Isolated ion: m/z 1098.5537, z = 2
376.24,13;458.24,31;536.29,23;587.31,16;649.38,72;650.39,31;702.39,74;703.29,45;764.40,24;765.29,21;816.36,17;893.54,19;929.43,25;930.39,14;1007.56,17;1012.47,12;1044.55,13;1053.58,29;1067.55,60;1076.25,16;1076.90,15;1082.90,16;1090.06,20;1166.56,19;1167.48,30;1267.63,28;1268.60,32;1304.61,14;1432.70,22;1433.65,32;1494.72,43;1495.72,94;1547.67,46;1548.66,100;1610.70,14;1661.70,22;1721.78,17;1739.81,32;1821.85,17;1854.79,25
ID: [TMT6plex]-IDEDNLTC[Carbamidomethyl]LEDLC[Carbamidomethyl]K[TMT6plex], 99%
Modifications: a TMT 6/10/11-plex tag on the N-terminus, carbamidomethylation on C8, carbamidomethylation on C13 and a TMT 6/10/11-plex tag on K14 | Calculated monoisotopic mass: 2195.0856 Da | Precursor error: +3.3 ppm | Bond coverage: 11 of 13 | Protein: Caspase-10 (CASP10, Q92851) | Residues: 162-175 | Organism: Homo sapiens
Identified fragments: y1 376.24, y2 536.29, y3 649.38, y4 764.40, y5 893.54, y7 1166.56, y8 1267.63, y10 1494.72, b2 458.24, b3 587.31, b4 702.39, b5 816.36, b6 929.43, b10 1432.70, b11 1547.67, y12-NH3 1721.78, b7-H2O 1012.47, y3 isotope 650.39, b6 isotope 930.39

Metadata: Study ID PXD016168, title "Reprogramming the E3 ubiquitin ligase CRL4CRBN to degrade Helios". Derived from Homo sapiens. Experimental condition: run type: fraction series; strain: Jurkat; material: cells; health: T-cell acute lymphoblastic leukemia cell line; time: 4 hours; tmt channels: vehicle (DMSO) x3, ALV1 1 µM, ALV2 1 µM; fraction: 1. Protein cleavage by trypsin. For these measurements the instrument was Orbitrap Fusion Lumos and fragmentation was done by CID. Fragment tolerance: 0.5 m/z.